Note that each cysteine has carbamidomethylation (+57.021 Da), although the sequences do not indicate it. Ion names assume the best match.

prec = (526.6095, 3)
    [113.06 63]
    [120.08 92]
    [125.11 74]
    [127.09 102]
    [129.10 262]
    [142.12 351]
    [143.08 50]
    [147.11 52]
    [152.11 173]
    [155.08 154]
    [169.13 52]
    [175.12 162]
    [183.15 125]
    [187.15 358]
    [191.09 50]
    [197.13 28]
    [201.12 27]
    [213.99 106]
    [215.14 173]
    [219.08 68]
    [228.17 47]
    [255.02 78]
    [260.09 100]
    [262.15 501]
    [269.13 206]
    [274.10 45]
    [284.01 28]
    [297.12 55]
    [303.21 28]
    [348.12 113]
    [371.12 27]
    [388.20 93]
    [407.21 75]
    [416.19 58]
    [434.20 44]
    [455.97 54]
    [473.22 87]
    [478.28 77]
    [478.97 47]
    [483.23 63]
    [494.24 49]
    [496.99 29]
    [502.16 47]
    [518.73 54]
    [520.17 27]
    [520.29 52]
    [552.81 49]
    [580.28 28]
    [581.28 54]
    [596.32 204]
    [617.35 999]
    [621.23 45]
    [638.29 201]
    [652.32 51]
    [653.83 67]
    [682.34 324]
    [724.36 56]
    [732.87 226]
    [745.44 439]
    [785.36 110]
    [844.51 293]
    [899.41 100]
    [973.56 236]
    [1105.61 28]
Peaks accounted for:
y1	175.12
a2	187.15
SM-CO internal	191.09
b2-H2O	197.13
b2	215.14
SM internal	219.08
VK internal	228.17
GDS internal	260.09
TGD internal	274.10
SME internal	348.12
y3	407.21
y8-H2O^2+	478.28
y4	520.29
y9^2+	552.81
y10^2+	596.32
y5	617.35
y11^2+	653.83
y12^2+	682.34
y13-NH3^2+	724.36
y13^2+	732.87
y6	745.44
y7	844.51
y8	973.56
Putative peptide: LTGDSMEVKPIMTR [99%]
Elemental formula: C66H116N18O22S2
Cleavages seen: 12 of 13
Protein match: Sin3 histone deacetylase corepressor complex component SDS3 (SUDS3, Q9H7L9)
Residues: 170-183
Residues the ladder does not order: M12-T13

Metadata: Sample organism: Homo sapiens. Fragmentation by HCD.